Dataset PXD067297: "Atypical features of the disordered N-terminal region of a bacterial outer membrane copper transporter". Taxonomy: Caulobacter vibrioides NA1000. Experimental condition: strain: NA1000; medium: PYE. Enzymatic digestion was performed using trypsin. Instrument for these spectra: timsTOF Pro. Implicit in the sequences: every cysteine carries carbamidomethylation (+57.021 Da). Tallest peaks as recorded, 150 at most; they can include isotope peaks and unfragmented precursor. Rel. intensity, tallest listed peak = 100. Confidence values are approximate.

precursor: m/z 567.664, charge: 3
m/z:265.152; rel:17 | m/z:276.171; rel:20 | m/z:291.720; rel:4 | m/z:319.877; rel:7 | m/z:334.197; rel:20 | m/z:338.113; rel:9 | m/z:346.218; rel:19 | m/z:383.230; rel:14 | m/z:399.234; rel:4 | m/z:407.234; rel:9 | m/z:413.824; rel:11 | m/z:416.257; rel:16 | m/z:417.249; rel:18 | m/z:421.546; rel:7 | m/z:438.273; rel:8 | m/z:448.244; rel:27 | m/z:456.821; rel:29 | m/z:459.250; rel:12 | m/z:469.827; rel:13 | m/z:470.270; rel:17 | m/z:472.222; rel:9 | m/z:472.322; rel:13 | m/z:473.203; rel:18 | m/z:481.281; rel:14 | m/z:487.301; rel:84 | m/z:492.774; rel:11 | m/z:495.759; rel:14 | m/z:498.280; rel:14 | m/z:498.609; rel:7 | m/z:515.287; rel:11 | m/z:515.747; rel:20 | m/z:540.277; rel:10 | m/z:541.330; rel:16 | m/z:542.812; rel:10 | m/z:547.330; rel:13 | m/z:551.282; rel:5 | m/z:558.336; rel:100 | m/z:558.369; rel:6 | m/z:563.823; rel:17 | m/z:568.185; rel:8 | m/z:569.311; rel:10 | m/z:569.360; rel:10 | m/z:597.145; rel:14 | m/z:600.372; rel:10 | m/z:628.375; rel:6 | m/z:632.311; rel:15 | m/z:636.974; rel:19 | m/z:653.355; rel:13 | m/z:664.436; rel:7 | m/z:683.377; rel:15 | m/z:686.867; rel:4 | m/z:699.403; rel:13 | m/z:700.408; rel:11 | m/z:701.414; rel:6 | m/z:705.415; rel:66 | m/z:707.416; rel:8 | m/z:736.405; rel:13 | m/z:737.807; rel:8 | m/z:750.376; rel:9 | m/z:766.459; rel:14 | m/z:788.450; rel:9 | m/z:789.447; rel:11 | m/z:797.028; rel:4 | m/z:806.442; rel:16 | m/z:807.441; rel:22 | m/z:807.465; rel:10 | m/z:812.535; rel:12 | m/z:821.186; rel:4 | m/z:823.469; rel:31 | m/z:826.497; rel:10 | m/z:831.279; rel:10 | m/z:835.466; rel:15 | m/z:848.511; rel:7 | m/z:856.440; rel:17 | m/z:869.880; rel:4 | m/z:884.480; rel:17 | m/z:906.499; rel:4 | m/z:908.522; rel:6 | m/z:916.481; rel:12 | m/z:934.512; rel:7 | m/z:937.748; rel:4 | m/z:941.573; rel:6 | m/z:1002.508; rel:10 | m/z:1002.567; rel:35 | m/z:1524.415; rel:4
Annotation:
* 416.26 = y4
* 487.30 = y5
* 558.34 = y6
* 705.42 = y7
* 806.44 = y8
* 1002.57 = y10
* 515.29 = b6
* 628.38 = b7
* 699.40 = b8
* 399.23 = y4-NH3
* 470.27 = y5-NH3
* 788.45 = y8-H2O
* 736.41 = y16-NH3(2+)
* 600.37 = a7
* 700.41 = b8+i
* 701.41 = b8+2i
Peptide: LVSASGLAPVTFAAAVAR (90%)
Calculated mass: 1699.9621 Da; Explained intensity: 34%; Bond coverage: 8 of 17; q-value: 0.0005; Species: Caulobacter vibrioides; Measured neutral mass: 1699.970 Da; Residues the ladder does not order: L1-G6, P9-V10, A15-R18